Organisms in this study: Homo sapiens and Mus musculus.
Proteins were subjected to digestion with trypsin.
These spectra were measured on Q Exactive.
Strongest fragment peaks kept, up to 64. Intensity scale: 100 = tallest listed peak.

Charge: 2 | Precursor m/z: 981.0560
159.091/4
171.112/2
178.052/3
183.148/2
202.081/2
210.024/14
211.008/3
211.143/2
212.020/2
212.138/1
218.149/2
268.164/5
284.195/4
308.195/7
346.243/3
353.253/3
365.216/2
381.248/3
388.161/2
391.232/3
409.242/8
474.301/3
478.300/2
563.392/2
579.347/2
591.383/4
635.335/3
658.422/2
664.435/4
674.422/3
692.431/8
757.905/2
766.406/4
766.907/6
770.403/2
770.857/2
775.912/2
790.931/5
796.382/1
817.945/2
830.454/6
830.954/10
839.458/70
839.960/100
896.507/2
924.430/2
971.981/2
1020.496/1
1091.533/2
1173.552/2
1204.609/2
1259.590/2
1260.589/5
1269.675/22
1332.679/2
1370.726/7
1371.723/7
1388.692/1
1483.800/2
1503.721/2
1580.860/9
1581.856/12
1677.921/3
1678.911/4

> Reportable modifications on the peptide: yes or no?
Negative.

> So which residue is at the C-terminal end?
Lysine [K].

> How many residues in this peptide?
18 residues in total.

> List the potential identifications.
LGLPPLTPEQQEALQKAK
Probability: 0.99
Lower-ranked matches: none in contention

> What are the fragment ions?
171.112 is b2 | 183.148 is internal LP-CO | 211.143 is internal LP | 218.149 is y2 | 268.164 is internal GLP | 284.195 is b3 | 308.195 is internal LPP | 346.243 is y3 | 353.253 is a4 | 365.216 is internal GLPP | 381.248 is b4 | 409.242 is internal PPLT | 474.301 is y4 | 478.300 is b5 | 563.392 is a6 | 591.383 is b6 | 635.335 is y11++ | 658.422 is y6 | 664.435 is a7 | 674.422 is b7-H2O | 692.431 is b7 | 790.931 is y14++ | 830.454 is y15-H2O++ | 830.954 is y15-H2O++ 13C | 839.458 is y15++ | 839.960 is y15++ 13C | 1269.675 is y11 | 1370.726 is y12 | 1371.723 is y12 13C | 1483.800 is y13 | 1580.860 is y14 | 1581.856 is y14 13C | 1677.921 is y15 | 1678.911 is y15 13C

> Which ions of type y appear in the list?
y2, y3, y4, y6, y11, y12, y13, y14 and y15.